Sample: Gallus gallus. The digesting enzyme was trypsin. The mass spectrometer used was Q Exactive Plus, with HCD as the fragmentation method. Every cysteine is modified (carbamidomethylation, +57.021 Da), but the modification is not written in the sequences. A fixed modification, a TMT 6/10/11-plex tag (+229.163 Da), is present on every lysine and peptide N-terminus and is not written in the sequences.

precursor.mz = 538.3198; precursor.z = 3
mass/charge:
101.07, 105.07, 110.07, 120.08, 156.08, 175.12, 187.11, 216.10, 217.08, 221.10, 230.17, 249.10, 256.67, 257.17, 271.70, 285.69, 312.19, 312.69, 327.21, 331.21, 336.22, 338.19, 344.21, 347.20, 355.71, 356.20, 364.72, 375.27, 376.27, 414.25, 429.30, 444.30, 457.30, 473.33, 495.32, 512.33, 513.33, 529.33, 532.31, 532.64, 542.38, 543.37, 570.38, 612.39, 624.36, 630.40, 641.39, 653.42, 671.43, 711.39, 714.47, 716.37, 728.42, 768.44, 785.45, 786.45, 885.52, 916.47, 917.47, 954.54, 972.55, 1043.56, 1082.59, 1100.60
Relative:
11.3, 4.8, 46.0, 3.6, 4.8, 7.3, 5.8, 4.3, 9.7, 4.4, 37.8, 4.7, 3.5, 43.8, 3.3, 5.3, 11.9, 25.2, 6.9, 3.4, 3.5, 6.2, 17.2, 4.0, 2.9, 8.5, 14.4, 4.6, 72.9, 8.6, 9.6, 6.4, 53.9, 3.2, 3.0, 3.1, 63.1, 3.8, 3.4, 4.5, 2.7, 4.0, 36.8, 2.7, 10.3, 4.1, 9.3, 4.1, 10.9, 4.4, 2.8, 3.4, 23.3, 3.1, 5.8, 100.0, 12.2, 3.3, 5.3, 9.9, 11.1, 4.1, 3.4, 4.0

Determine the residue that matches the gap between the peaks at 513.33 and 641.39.
The separation is 128.06, consistent with glutamine (Q) at residue mass 128.06.

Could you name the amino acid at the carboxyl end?
Lysine, written K.

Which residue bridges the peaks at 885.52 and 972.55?
For a gap of 87.03, the match is serine (S), with residue mass 87.03.

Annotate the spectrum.
376.27: y1
513.33: y2
257.17: y2^2
641.39: y3
728.42: y4
364.72: y4^2
414.25: y5^2
1043.56: y7
344.21: b1
457.30: b2
570.38: b3
671.43: b4
786.45: b5
885.52: b6
972.55: b7
495.32: y2-18
624.36: y3-17
312.69: y3-17^2
711.39: y4-17
355.71: y4-18^2
356.20: y4-17^2
653.42: b4-18
768.44: b5-18
954.54: b7-18
429.30: a2
542.38: a3
532.31: precursor-18^3
532.64: precursor-17^3
187.11: int. VS
216.10: int. SQ
217.08: int. TD
101.07: imm(Q)
110.07: imm(H)
230.17: tag ion

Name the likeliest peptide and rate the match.
NLITDVSQHK
Confidence: 0.99
Lower-ranked matches: none close

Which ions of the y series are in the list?
y1, y2, y3, y4, y5 and y7.

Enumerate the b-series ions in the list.
b1, b2, b3, b4, b5, b6 and b7.

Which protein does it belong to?
Microtubule associated protein 1S (MAP1S, A0A8V1AF10), residues 109 to 118.